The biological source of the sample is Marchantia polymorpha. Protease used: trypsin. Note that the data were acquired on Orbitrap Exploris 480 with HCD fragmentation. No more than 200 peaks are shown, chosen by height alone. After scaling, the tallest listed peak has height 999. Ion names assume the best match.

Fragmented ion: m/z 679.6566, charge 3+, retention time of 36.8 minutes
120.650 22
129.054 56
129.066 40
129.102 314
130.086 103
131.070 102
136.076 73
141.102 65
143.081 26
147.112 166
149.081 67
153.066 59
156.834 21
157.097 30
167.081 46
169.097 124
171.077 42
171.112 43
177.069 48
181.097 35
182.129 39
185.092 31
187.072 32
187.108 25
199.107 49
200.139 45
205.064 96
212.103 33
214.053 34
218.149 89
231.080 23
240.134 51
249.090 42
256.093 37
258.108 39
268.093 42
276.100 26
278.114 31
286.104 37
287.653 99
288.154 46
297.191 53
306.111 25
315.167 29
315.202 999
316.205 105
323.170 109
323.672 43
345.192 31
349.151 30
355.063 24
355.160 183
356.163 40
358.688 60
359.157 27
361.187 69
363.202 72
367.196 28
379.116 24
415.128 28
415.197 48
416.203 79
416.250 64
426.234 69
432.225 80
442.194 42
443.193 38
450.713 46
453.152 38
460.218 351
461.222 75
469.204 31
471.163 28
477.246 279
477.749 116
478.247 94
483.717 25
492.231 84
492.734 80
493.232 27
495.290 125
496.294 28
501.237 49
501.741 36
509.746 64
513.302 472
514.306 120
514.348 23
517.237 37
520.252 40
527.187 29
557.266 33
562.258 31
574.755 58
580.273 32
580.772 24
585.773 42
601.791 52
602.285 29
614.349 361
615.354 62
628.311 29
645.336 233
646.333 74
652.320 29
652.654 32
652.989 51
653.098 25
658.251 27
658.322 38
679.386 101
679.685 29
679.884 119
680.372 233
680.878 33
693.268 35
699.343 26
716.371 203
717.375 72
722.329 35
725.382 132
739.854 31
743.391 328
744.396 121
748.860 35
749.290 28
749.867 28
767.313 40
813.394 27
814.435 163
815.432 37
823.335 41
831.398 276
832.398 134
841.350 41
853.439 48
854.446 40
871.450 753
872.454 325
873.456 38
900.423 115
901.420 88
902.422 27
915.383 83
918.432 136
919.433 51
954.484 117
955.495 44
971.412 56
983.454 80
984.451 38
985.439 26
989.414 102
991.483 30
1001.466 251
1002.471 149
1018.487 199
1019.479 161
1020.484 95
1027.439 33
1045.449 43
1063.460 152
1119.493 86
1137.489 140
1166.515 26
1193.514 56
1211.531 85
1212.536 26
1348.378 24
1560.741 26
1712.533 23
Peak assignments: y1 at 147.112; y2 at 218.149; y3 at 315.202; y4 at 416.250; y5 at 513.302; y6 at 614.349; y7 at 743.391; y8 at 814.435; y9 at 871.450; y10 at 1018.487; y10++ at 509.746; b2 at 200.139; b3 at 363.202; b4 at 477.246; b5++ at 287.653; b6 at 645.336; b6++ at 323.170; b7 at 716.371; b7++ at 358.688; b8 at 831.398; b8++ at 416.203; b9 at 918.432; b11 at 1166.515; y1-H2O at 129.102; y1-NH3 at 130.086; y3-H2O at 297.191; y5-H2O at 495.290; y7-H2O at 725.382; y9-H2O at 853.439; y10-CH4SO at 954.484; y10-CH4SO++ at 477.749; b2-H2O at 182.129; b3-H2O at 345.192; b4-NH3 at 460.218; b5-NH3 at 557.266; b6-NH3 at 628.311; b7-NH3 at 699.343; b8-H2O at 813.394; b9-H2O at 900.423; b9-H2O++ at 450.713; b10-H2O at 1001.466; b10-H2O++ at 501.237; b11-H2O++ at 574.755; parent-CH4SO+++ at 658.322; internal GA at 129.066; internal PA-CO at 141.102; internal AA at 143.081; internal PA at 169.097; internal TP-CO at 171.112; internal M(ox)G-CO at 177.069; internal TP-H2O at 181.097; internal AD at 187.072; internal TP at 199.107; internal M(ox)G at 205.064; internal NP at 212.103; internal TM(ox)-H2O at 231.080; internal PAA at 240.134; internal TM(ox) at 249.090; internal AAD at 258.108; internal M(ox)GA at 276.100; internal YN at 278.114; internal TM(ox)G at 306.111; internal AYN at 349.151; internal PAAD at 355.160; internal GAET at 359.157; internal PTPA at 367.196; internal PAADS at 442.194; imm(Y) at 136.076; b5++ isotope at 288.154; y3 isotope at 316.205; b6++ isotope at 323.672; internal PAAD isotope at 356.163; b4-NH3 isotope at 461.222; y10-CH4SO++ isotope at 478.247; y5-H2O isotope at 496.294; b10-H2O++ isotope at 501.741; y5 isotope at 514.306; y6 isotope at 615.354; b7 isotope at 717.375; y7 isotope at 744.396; y8 isotope at 815.432; b8 isotope at 832.398; y9-H2O isotope at 854.446; y9 isotope at 872.454; y9 2nd isotope at 873.456; b9-H2O isotope at 901.420; b9-H2O 2nd isotope at 902.422; b9 isotope at 919.433; y10-CH4SO isotope at 955.495; b10-H2O isotope at 1002.471
Sequence: KAYNPAADSTM(ox)GAETPTPAK (firm)
Formula: C86H137N23O32S | Protein match: Nop domain-containing protein (AXG93_3105s1200, A0A176WKQ4) | Protein positions: 531-550 | Measured neutral mass: 2035.948 Da | Specificity: one end was not made by the enzyme